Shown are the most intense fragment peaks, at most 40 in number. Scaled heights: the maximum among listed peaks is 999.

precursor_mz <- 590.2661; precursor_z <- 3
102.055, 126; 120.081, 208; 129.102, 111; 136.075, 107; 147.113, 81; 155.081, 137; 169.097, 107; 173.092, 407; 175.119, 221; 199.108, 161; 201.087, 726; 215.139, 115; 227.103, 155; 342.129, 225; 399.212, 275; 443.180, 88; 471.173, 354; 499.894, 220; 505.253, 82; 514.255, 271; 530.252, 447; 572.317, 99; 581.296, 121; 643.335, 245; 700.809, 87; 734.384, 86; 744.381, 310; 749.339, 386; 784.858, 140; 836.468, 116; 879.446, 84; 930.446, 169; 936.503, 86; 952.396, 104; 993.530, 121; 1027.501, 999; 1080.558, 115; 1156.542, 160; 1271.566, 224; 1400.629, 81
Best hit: AEAPEDEPGETLMSHR
ID confidence: confident
Modified residues: none | Elemental formula: C72H113N21O29S | Calculated mass: 1767.7734 Da | Precursor mass error: +1.7 ppm | Intensity explained: 81% | Backbone bonds with an ion: 12 of 15 | Stretches of unproven order: A1-E2, G9-E10, S14-H15
Marked peaks:
102.055,imm E
155.081,PG internal
169.097,AP internal
173.092,a2
175.119,y1
199.108,PE-CO internal
201.087,b2
215.139,TL internal
227.103,PE internal
342.129,PED internal
399.212,y3
471.173,PEDE internal
499.894,y13^3
505.253,y9-H2O^2
514.255,y9^2
530.252,y4
643.335,y5
700.809,y12^2
744.381,y6
749.339,y13^2
784.858,y14^2
930.446,y8
1027.501,y9
1156.542,y10
1271.566,y11

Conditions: The sample originates from Toxoplasma gondii ME49. Sample details: strain: ME49; extract: in-gel tryptic digest. Enzymatic digestion was performed using trypsin. Spectrometer: Orbitrap Eclipse.